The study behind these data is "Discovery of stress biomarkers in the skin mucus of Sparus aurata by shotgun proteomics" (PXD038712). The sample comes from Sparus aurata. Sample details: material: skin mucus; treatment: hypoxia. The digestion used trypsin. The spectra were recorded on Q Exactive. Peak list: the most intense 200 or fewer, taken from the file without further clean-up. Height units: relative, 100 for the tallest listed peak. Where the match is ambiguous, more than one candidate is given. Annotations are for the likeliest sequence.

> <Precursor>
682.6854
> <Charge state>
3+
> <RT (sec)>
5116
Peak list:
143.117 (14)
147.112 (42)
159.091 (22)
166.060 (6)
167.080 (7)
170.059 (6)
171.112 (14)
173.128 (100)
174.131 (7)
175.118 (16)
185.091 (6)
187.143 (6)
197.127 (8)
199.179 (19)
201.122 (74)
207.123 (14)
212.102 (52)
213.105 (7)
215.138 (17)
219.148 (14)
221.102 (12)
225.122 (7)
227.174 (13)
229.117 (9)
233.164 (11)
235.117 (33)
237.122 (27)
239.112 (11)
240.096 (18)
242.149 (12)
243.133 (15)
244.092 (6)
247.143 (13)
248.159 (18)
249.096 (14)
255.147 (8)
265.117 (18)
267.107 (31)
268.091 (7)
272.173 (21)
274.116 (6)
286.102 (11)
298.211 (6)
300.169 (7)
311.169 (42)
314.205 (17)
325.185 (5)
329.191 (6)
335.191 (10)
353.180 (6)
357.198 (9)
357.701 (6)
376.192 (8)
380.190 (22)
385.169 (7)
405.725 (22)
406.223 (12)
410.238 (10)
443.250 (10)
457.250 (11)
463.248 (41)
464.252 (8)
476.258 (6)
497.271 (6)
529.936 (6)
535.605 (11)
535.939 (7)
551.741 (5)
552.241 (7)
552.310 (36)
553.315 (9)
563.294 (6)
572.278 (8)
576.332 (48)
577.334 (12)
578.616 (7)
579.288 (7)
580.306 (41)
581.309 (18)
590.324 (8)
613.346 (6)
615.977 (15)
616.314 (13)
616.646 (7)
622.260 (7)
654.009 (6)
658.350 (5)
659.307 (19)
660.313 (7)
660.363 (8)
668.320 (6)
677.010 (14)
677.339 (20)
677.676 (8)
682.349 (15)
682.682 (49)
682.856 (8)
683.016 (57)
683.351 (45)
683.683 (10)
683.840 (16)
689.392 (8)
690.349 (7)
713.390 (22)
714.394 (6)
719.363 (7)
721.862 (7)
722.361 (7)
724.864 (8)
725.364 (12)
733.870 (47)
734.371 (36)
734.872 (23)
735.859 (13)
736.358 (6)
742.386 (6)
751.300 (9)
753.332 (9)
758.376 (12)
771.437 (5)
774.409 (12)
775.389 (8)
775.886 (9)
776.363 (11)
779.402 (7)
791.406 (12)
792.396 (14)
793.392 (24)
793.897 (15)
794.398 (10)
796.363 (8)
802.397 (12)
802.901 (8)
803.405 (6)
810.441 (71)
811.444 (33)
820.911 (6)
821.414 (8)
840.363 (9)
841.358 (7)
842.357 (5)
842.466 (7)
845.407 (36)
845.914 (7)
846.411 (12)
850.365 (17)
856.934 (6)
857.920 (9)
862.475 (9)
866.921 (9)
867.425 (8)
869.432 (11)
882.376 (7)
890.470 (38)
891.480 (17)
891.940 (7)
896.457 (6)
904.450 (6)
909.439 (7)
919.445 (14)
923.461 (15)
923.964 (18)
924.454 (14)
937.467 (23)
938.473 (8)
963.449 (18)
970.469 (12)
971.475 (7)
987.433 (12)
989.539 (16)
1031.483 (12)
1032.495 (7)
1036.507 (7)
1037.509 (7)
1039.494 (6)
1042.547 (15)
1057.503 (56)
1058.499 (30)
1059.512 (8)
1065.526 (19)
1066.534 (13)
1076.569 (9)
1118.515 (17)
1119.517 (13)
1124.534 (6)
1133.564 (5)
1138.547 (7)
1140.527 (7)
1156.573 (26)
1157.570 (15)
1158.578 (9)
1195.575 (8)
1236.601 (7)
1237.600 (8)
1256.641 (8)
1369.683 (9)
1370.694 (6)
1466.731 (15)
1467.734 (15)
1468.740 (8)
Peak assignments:
147.112  y1 +K
248.159  y2 +T
335.191  y3 +S
463.248  y5 +GA
576.332  y6 +L
713.390  y7 +H
357.198  y7^2
810.441  y8 +P
405.725  y8^2
970.469  y9 +C[Carbamidomethyl]
1057.503  y10 +S
1156.573  y11 +V
1369.683  y13 +NV
1466.731  y14 +P
733.870  y14^2
802.397  y15^2 +H
866.921  y16^2 +E
923.461  y17^2 +I
615.977  y17^3
201.122  b2 +SL
314.205  b3 +I
443.250  b4 +E
580.306  b5 +H
791.406  b7 +PN
890.470  b8 +V
989.539  b9 +V
1076.569  b10 +S
1236.601  b11 +C[Carbamidomethyl]
735.859  b13^2 +PH
792.396  b14^2 +L
820.911  b15^2 +G
1039.494  y10-H2O
724.864  y14-H2O^2
725.364  y14-NH3^2
793.392  y15-H2O^2
857.920  y16-H2O^2
173.128  a2
552.310  a5
862.475  a8
677.010  prec-NH3^3
682.682  prec^3
143.117  LG-CO internal
171.112  LG internal
199.179  LI-CO internal
207.123  HP-CO internal
212.102  PN internal
215.138  IE-CO internal
225.122  IE-H2O internal
227.174  LI internal
235.117  HP internal
239.112  EH-CO internal
242.149  LGA internal
243.133  IE internal
249.096  EH-H2O internal
267.107  EH internal
311.169  PNV internal
380.190  IEH internal
410.238  PNVV internal
476.258  PHLGA internal
497.271  PNVVS internal
563.294  PHLGAS internal
174.131  a2 13C
213.105  PN internal 13C
357.701  y7^2 13C
406.223  y8^2 13C
464.252  y5 13C
553.315  a5 13C
577.334  y6 13C
581.309  b5 13C
616.314  y17^3 13C
616.646  y17^3 13C2
677.339  prec-NH3^3 13C
677.676  prec-NH3^3 13C2
683.016  prec^3 13C
683.351  prec^3 13C2
683.683  prec^3 13C3
714.394  y7 13C
734.371  y14^2 13C
734.872  y14^2 13C2
736.358  b13^2 13C
793.897  y15-H2O^2 13C
794.398  y15-H2O^2 13C2
802.901  y15^2 13C
803.405  y15^2 13C2
811.444  y8 13C
821.414  b15^2 13C
867.425  y16^2 13C
891.480  b8 13C
923.964  y17^2 13C
971.475  y9 13C
1058.499  y10 13C
1157.570  y11 13C
1158.578  y11 13C2
1237.600  b11 13C
1370.694  y13 13C
1467.734  y14 13C
1468.740  y14 13C2
First choice: SLIEHPNVVSC[Carbamidomethyl]PHLGASTK - 0.99
Precursor mass error: -1.0 ppm; Share of listed intensity explained: 65%; Measured neutral mass: 2045.034 Da